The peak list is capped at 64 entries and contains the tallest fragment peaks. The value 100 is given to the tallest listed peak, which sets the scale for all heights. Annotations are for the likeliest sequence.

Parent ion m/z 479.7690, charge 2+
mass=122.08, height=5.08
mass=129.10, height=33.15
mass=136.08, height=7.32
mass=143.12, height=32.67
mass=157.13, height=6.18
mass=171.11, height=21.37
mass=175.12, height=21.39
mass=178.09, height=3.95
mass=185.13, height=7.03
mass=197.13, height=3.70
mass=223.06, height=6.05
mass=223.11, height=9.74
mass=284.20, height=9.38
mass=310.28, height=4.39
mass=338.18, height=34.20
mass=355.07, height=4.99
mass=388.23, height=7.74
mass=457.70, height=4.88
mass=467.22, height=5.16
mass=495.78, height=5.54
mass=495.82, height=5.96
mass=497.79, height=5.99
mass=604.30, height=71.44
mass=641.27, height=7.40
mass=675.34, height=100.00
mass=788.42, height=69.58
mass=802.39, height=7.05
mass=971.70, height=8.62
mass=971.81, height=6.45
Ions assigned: 175.12 is y1 +R, 388.23 is y3 +VN, 604.30 is y5 +SE, 675.34 is y6 +A, 788.42 is y7 +I, 171.11 is b2 +AV, 284.20 is b3 +I, 143.12 is a2, 157.13 is internal IA-CO, 185.13 is internal IA
Likeliest peptide: AVIASEVNR 0.99
Calculated monoisotopic mass: 957.5243 Da; Error: -0.9 ppm; Explained intensity: 67%; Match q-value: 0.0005; Protein: DNA-directed RNA polymerase subunit beta (SS50377_15277, V6LM98)

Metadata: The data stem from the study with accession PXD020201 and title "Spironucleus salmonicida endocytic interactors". Taxon: Spironucleus salmonicida. Recorded for this sample: extract: native anti-HA co-immunoprecipitation eluate. Protein digestion was performed with trypsin. MS instrument: Orbitrap Fusion Lumos.